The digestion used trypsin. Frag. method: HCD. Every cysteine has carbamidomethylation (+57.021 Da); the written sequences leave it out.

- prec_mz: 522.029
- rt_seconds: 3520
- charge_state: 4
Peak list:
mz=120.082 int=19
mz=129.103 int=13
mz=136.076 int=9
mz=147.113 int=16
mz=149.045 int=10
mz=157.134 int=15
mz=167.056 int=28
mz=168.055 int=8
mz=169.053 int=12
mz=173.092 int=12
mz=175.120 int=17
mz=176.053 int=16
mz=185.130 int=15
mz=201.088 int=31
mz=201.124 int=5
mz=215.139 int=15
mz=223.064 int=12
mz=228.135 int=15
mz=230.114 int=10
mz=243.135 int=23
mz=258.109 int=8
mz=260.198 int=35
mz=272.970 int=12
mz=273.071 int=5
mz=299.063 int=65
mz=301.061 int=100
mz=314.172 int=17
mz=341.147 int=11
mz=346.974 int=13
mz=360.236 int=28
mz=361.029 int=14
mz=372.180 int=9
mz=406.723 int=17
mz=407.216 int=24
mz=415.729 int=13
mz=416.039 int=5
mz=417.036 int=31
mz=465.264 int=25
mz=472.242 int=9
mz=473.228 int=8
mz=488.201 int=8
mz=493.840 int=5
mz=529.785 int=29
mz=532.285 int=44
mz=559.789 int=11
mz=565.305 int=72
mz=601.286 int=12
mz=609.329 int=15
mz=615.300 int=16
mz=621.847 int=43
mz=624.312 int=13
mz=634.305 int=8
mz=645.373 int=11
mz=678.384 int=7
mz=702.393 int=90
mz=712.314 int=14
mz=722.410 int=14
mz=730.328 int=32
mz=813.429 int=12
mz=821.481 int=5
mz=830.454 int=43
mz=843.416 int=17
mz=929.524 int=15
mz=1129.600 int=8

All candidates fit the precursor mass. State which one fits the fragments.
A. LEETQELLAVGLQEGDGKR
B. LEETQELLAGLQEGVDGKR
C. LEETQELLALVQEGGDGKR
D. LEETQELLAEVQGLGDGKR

LEETQELLAEVQGLGDGKR, choice D.

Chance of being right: 99%
Assignments: {"y1": 175.12, "y3": 360.24, "y5": 532.29, "y6": 645.37, "y7": 702.39, "y8": 830.45, "y8 2+": 415.73, "y9": 929.52, "y9 2+": 465.26, "y10 2+": 529.79, "y11": 1129.60, "y11 2+": 565.31, "y12 2+": 621.85, "y13 2+": 678.38, "b2": 243.14, "b3": 372.18, "b4": 473.23, "b5": 601.29, "b6": 730.33, "b7": 843.42, "y8-NH3": 813.43, "y8-H2O 2+": 406.72, "y8-NH3 2+": 407.22, "b6-H2O": 712.31, "a2": 215.14, "int. LA-CO": 157.13, "int. AE-CO": 173.09, "int. LA": 185.13, "int. AE": 201.09, "int. VQ": 228.14, "int. TQ": 230.11, "int. QE": 258.11, "int. LAE": 314.17, "int. TQEL": 472.24, "int. EETQ": 488.20}